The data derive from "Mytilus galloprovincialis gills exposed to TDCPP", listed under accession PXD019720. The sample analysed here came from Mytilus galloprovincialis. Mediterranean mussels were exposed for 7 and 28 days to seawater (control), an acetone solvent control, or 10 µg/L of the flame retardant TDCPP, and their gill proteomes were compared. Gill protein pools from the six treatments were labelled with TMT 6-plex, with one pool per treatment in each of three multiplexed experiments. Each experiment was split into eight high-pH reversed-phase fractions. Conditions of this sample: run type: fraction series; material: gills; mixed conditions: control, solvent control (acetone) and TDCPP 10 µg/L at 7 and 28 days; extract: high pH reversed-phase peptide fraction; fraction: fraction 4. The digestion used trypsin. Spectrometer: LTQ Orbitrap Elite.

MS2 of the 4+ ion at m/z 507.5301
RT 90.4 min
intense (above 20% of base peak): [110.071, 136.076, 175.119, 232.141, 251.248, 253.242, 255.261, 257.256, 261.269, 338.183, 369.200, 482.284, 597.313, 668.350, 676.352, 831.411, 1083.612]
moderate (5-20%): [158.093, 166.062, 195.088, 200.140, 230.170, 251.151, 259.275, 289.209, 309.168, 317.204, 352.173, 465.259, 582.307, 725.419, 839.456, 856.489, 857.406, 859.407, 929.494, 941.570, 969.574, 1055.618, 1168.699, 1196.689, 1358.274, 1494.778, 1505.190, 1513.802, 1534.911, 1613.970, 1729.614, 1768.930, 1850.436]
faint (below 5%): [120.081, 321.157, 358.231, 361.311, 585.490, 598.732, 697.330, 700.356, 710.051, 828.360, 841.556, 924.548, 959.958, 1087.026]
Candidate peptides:
1. (tmt)-QRVENLNLYADIHGR, very high
PTMs: a TMT 6/10/11-plex tag on the N-terminus; Error: +0.1 ppm; Protein: Translocon-associated protein subunit delta (MGAL_10B033427, A0A8B6GCA5); Taxon: Mytilus galloprovincialis; Residues whose order the peaks leave open: R2-N5
Ions assigned: 136.08 is immonium Y, 668.35 is y(6), 1083.61 is b(7), 369.20 is y(3), 110.07 is immonium H, 482.28 is y(4), 831.41 is y(7), 597.31 is y(5), 175.12 is y(1), 232.14 is y(2), 230.17 is intact tag, 352.17 is y(3)-NH3, 839.46 is b(5)-NH3, 969.57 is b(6), 1168.70 is a(8), 1196.69 is b(8), 1055.62 is a(7), 158.09 is y(1)-NH3, 941.57 is a(6), 856.49 is b(5), 465.26 is y(4)-NH3, 195.09 is internal-HG, 725.42 is b(4)-NH3, 251.15 is internal-IH, 358.23 is b(1)